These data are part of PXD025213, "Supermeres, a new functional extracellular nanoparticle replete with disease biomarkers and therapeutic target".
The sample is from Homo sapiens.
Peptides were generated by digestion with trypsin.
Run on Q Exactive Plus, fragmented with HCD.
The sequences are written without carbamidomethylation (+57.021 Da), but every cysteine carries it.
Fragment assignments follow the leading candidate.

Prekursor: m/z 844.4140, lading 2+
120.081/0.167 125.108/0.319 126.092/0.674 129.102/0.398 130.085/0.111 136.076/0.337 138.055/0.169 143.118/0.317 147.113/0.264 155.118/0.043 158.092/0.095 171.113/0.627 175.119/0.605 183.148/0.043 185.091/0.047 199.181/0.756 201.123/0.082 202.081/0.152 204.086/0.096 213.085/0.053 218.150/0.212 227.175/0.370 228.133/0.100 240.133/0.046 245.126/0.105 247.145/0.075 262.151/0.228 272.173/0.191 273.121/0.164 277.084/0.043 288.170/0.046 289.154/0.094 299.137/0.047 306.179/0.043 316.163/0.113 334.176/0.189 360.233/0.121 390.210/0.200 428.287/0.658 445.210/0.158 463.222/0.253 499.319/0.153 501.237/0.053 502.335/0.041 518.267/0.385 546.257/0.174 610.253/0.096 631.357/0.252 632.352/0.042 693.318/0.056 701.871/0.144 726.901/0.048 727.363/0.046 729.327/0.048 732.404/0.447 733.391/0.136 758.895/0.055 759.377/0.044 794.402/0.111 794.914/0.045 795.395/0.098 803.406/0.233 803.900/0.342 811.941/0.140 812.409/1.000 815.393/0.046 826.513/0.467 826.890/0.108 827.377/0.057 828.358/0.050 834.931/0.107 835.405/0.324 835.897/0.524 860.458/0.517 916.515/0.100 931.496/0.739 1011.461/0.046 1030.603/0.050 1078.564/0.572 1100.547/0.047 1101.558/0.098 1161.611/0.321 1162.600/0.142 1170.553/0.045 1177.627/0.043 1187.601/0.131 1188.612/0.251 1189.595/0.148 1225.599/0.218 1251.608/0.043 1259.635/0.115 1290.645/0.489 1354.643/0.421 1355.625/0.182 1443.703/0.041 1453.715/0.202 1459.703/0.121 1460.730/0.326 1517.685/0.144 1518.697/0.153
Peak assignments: 812.409 prec-CH4SO++ | 931.496 y8 | 171.113 b1 | 175.119 y1 | 1078.564 y9 | 835.897 prec-NH3++ | 860.458 y7 | 1290.645 y11-CH4SO | 732.404 y6 | 1354.643 y11 | 518.267 y4 | 136.076 imm Y | 835.405 prec-H2O++ | 143.118 a1 | 463.222 b3 | 631.357 y5 | 262.151 y2 | 1225.599 y10 | 1453.715 y12-CH4SO | 390.210 y3 | 334.176 b2 | 546.257 b4-CH4SO | 120.081 imm F | 445.210 b3-H2O | 316.163 b2-H2O | 245.126 y2-NH3 | 610.253 b4 | 158.092 y1-NH3 | 501.237 y4-NH3 | 828.358 b6 | 1170.553 b9 | 277.084 internal EM(+15.99) | 306.179 a2
Assignment: (+42.01)-KYEM(+15.99)FAQTLQQSR
ID confidence: 90%
Other possibilities: none
PTMs: acetylation on the N-terminus and oxidation on M4 | Intensity explained: 49% | Cleavages seen: 12 of 12 | Source protein: Transitional endoplasmic reticulum ATPase (VCP, P55072) | Residues: 754-766 | Organism: Homo sapiens | Observed mass: 1686.813 Da | Order taken from the database: none